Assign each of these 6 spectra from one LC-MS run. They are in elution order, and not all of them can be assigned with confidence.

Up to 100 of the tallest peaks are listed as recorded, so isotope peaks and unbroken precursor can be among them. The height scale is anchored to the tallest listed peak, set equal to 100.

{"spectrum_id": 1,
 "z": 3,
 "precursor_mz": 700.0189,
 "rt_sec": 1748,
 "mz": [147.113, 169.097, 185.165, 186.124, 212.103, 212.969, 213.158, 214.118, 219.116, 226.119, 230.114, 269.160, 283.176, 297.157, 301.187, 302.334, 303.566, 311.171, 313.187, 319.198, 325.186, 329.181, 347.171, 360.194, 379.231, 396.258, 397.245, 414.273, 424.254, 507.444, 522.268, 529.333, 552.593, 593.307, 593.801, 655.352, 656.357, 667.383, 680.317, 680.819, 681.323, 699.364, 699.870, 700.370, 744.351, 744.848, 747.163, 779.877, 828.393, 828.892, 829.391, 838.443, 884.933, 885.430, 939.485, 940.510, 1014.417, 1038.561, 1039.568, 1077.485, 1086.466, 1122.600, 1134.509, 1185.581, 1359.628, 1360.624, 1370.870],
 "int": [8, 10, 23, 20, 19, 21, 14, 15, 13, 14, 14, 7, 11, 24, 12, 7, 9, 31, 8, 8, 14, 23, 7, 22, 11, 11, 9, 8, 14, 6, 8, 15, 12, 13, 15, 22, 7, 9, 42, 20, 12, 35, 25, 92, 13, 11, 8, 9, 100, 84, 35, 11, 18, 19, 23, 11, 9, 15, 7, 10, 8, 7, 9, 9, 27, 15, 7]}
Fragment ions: y1+ at 147.113, y10+ at 1077.485, y11+ at 1134.509, y14+ at 1359.628, y14++ at 680.317, y16++ at 744.351, y17++ at 779.877, y18++ at 828.393, y19++ at 884.933, b3+ at 230.114, b4+ at 329.181, b8+ at 667.383, y2-H2O+ at 186.124, b3-H2O+ at 212.103, b4-H2O+ at 311.171, b5-H2O+ at 424.254, a4+ at 301.187, internal-PA at 169.097, internal-VL-CO at 185.165, internal-VL at 213.158, internal-PAG at 226.119, internal-PGK at 283.176, internal-PAGA at 297.157, y14++ isotope at 680.819, y14++ 2nd isotope at 681.323, y16++ isotope at 744.848, y18++ isotope at 828.892, y18++ 2nd isotope at 829.391, y19++ isotope at 885.430, y14+ isotope at 1360.624
Hits:
1. GATVLPAGAPGAGPGKDQSC(pam)SGK picked at isotope +1 (90%)
Modifications: propionamide on C20 | Formula: C87H145N27O31S | Share of listed intensity explained: 56% | Bonds covered: 10 of 22 | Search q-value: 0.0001 | Source protein: Oxysterol-binding protein (OSBP, E1BPW1) | Organism: Bos taurus

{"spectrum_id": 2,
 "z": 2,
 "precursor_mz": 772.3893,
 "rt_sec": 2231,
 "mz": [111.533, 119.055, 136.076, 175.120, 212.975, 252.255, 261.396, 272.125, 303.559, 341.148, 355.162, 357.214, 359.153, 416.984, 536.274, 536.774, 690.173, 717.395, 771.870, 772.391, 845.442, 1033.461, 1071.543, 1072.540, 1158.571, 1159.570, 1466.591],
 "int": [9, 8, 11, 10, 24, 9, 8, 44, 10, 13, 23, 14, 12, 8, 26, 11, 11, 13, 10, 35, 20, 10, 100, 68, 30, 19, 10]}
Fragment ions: y1+ at 175.120, y6+ at 717.395, y7+ at 845.442, y9+ at 1071.543, y9++ at 536.274, y10+ at 1158.571, b3+ at 272.125, internal-PEQ at 355.162, y9++ isotope at 536.774, y9+ isotope at 1072.540, y10+ isotope at 1159.570
Hits:
1. VGDLSPEQQEALTR picked at isotope +1 (90%)
Modifications: none | Formula: C64H107N19O25 | Share of listed intensity explained: 65% | Bonds covered: 6 of 13 | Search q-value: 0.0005 | Source protein: SEC14 like lipid binding 4 (SEC14L4, A0A3Q1LYF4) | Organism: Bos taurus

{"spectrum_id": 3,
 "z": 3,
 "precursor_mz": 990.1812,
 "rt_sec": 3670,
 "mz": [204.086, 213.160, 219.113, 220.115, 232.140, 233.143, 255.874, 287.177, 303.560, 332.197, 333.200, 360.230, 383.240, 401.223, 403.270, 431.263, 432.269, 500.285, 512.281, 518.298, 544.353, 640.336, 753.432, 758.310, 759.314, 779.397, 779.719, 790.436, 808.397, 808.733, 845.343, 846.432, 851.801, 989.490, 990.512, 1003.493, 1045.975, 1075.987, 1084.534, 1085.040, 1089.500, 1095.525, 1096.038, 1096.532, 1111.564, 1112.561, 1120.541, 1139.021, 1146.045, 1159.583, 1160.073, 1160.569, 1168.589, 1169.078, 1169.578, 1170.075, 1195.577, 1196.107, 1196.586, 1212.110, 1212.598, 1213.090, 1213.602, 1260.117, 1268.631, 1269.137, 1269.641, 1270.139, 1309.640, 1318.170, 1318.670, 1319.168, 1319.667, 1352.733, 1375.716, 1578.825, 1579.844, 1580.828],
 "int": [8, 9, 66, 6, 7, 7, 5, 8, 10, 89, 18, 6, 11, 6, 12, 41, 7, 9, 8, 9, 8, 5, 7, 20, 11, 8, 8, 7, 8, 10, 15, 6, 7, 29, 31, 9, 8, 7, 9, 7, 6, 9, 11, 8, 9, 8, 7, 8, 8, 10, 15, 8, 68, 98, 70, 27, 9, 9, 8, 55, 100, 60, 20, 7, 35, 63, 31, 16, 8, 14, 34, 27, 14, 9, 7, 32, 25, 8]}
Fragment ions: y3+ at 383.240, y4+ at 512.281, y5+ at 640.336, y6+ at 753.432, y9+ at 1111.564, y11+ at 1352.733, y13+ at 1578.825, y18++ at 1084.534, y20++ at 1168.589, y21++ at 1212.110, y22++ at 1268.631, y23++ at 1318.170, b2+ at 219.113, b3+ at 332.197, b4+ at 431.263, b5+ at 544.353, y20-H2O++ at 1159.583, y22-NH3++ at 1260.117, y23-NH3++ at 1309.640, a4+ at 403.270, internal-IV at 213.160, internal-FIV at 360.230, b2+ isotope at 220.115, b3+ isotope at 333.200, b4+ isotope at 432.269, y18++ isotope at 1085.040, y9+ isotope at 1112.561, y22++ isotope at 1269.137, y22++ 2nd isotope at 1269.641, y22++ 3rd isotope at 1270.139, y23++ isotope at 1318.670, y23++ 2nd isotope at 1319.168, y23++ 3rd isotope at 1319.667
Hits:
1. AFIVLSPAYSSHDPEKLTQELQEHVK picked at isotope +2 (99%)
Modifications: none | Formula: C134H208N34O42 | Share of listed intensity explained: 49% | Bonds covered: 13 of 25 | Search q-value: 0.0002 | Source protein: medium-chain acyl-CoA ligase (ACSM5, E1BHV3) | Organism: Bos taurus

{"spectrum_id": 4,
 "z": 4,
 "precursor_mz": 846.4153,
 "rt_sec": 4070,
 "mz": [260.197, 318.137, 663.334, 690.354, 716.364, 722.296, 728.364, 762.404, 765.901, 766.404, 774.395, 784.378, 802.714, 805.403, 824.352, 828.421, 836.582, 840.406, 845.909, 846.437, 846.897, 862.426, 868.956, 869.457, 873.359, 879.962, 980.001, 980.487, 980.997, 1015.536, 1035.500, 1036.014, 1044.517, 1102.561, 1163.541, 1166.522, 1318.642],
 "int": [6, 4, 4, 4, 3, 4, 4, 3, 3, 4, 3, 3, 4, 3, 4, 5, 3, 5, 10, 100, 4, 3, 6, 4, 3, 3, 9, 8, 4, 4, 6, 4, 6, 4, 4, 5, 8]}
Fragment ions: y2+ at 260.197, y9+ at 1015.536, y10+ at 1102.561, y12+ at 1318.642, y13++ at 716.364, y14++ at 765.901, y16++ at 879.962, y18++ at 980.001, y19++ at 1044.517, b6+ at 722.296, y19-H2O++ at 1035.500, y14++ isotope at 766.404
Hits:
1. DTYENVKETTIQ(deam)AEDLVISESPKESQADLK picked at isotope +1 (80%)

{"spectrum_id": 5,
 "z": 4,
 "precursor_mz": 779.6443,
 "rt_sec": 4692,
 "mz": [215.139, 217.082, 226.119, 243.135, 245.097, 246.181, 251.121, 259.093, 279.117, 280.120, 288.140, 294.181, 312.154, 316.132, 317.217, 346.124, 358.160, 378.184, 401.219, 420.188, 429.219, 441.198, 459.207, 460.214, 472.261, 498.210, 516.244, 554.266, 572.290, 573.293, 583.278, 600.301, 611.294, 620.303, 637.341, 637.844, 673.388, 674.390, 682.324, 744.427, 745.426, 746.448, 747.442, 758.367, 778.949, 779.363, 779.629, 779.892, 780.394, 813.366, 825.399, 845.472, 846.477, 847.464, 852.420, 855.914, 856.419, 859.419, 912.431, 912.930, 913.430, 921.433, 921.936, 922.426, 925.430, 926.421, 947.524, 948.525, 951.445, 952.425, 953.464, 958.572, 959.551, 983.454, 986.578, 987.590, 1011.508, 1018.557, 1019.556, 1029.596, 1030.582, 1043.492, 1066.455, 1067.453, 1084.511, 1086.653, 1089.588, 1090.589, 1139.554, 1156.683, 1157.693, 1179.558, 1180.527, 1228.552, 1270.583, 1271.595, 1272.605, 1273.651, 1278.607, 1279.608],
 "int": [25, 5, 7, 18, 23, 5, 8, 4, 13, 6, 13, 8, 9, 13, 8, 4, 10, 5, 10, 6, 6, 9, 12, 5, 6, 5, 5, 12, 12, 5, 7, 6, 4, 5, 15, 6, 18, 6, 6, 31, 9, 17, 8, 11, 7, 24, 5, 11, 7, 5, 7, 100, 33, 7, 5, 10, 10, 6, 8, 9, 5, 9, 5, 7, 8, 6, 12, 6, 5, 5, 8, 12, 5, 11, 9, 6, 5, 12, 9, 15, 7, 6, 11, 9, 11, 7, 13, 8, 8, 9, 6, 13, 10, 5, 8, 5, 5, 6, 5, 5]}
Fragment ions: y2+ at 246.181, y3+ at 317.217, y6+ at 673.388, y7+ at 744.427, y8+ at 845.472, y9+ at 958.572, y10+ at 1029.596, y12++ at 637.341, b2+ at 243.135, b3+ at 358.160, b4+ at 459.207, b5+ at 572.290, b6+ at 758.367, b7+ at 859.419, b15++ at 855.914, b16++ at 921.433, b18++ at 1043.492, b4-H2O+ at 441.198, b9-H2O+ at 1011.508, b16-H2O++ at 912.431, a2+ at 215.139, internal-DT at 217.082, internal-PM(ox) at 245.097, internal-PM(ox)A at 316.132, internal-EDT at 346.124, internal-TLW at 401.219, internal-PM(ox)AI at 429.219, internal-DTLW at 516.244, b4+ isotope at 460.214, b5+ isotope at 573.293, y12++ isotope at 637.844, y6+ isotope at 674.390, y7+ isotope at 745.426, y8+ isotope at 846.477, b15++ isotope at 856.419, b16-H2O++ isotope at 912.930, b16-H2O++ 2nd isotope at 913.430, b16++ isotope at 921.936
Hits:
1. LEDTLWTGLTDTHVQMPM(ox)AITAENLAVK picked at isotope +1 (98%)
Modifications: oxidation on M18 | Formula: C136H220N34O45S2 | Share of listed intensity explained: 51% | Bonds covered: 15 of 27 | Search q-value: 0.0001 | Source protein: 3-ketoacyl-CoA thiolase, mitochondrial (ACAA2, Q3T0R7) | Organism: Bos taurus

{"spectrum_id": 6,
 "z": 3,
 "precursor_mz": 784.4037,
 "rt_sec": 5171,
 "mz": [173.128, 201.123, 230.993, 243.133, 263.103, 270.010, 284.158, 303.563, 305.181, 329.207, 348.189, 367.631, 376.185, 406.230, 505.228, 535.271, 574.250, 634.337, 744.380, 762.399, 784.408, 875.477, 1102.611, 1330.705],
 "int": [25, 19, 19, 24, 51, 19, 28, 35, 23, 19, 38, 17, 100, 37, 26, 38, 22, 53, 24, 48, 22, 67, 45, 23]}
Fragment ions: y3+ at 305.181, y4+ at 406.230, y5+ at 535.271, y6+ at 634.337, y7+ at 762.399, y8+ at 875.477, y10+ at 1102.611, b2+ at 263.103, b3+ at 376.185, b4+ at 505.228, y7-H2O+ at 744.380, b5-H2O+ at 574.250, a3+ at 348.189, internal-SL-CO at 173.128, internal-SL at 201.123, internal-LE at 243.133
Hits:
1. (fo)-SFLESLTVNTENLLQVETTGK (85%)
Modifications: formylation on the N-terminus | Formula: C102H167N25O38 | Share of listed intensity explained: 78% | Bonds covered: 10 of 20 | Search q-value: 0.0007 | Source protein: Phenazine biosynthesis-like domain-containing protein (PBLD, Q2HJF4) | Organism: Bos taurus

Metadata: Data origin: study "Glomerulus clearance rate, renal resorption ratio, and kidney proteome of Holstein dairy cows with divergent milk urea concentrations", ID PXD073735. The sample material stems from Bos taurus. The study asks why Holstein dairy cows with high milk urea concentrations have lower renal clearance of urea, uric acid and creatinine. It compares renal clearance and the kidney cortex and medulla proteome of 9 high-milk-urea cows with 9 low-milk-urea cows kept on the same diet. Sample conditions: strain: German Holstein; material: kidney cortex and medulla; medium: total mixed ration, 15% crude protein. Enzyme: trypsin. Mass spectrometer used: Q Exactive HF.